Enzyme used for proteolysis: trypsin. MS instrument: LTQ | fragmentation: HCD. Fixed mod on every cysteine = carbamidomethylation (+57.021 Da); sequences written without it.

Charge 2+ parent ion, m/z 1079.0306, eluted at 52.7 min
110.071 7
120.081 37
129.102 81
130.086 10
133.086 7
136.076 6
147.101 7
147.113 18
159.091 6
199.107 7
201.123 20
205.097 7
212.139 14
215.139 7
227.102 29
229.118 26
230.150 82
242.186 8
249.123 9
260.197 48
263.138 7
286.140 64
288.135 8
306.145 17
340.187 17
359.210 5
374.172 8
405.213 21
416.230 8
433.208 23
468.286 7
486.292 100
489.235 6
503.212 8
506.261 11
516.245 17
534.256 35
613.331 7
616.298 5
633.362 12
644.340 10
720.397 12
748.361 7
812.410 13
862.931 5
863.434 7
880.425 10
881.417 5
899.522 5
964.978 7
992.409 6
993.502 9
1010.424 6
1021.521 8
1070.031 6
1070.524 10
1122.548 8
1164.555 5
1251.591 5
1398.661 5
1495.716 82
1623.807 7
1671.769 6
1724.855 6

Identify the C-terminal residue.
The residue is lysine (K).

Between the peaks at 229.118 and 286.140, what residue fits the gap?
The gap is 57.022, which matches glycine (G), residue mass 57.021.

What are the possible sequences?
- DLGFTKPFEELCSFPELK [confident]

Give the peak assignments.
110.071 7 n/a
120.081 37 imm(F)
129.102 81 y1-H2O+
130.086 10 y1-NH3+
133.086 7 n/a
136.076 6 n/a
147.101 7 n/a
147.113 18 y1+
159.091 6 n/a
199.107 7 int. PE-CO
201.123 20 a2+
205.097 7 int. GF
212.139 14 int. TK-H2O
215.139 7 n/a
227.102 29 int. PE
229.118 26 b2+
230.150 82 int. TK
242.186 8 y2-H2O+
249.123 9 int. FT
260.197 48 y2+
263.138 7 n/a
286.140 64 b3+
288.135 8 int. GFT-H2O
306.145 17 int. GFT
340.187 17 int. PEL
359.210 5 n/a
374.172 8 int. PFE
405.213 21 a4+
416.230 8 n/a
433.208 23 b4+
468.286 7 y4-H2O+
486.292 100 y4+
489.235 6 n/a
503.212 8 int. PFEE
506.261 11 a5+
516.245 17 b5-H2O+
534.256 35 b5+
613.331 7 n/a
616.298 5 int. PFEEL
633.362 12 y5+
644.340 10 b6-H2O+
720.397 12 y6+
748.361 7 y12++
812.410 13 y13++
862.931 5 y14++
863.434 7 y14++ isotope
880.425 10 y7+
881.417 5 n/a
899.522 5 n/a
964.978 7 y16++
992.409 6 n/a
993.502 9 y8+
1010.424 6 n/a
1021.521 8 y17++
1070.031 6 parent-H2O++
1070.524 10 parent-NH3++
1122.548 8 y9+
1164.555 5 b10+
1251.591 5 y10+
1398.661 5 y11+
1495.716 82 y12+
1623.807 7 y13+
1671.769 6 b14+
1724.855 6 y14+

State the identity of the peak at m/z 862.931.
m/z 862.931: y14++, the last 14 residues (TKPFEELCSFPELK), charge 2+.

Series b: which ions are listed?
b2, b3, b4, b5, b10 and b14.

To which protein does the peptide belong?
Long chain acyl-CoA synthetase 1 (LACS1, O22898), residues 573 to 590.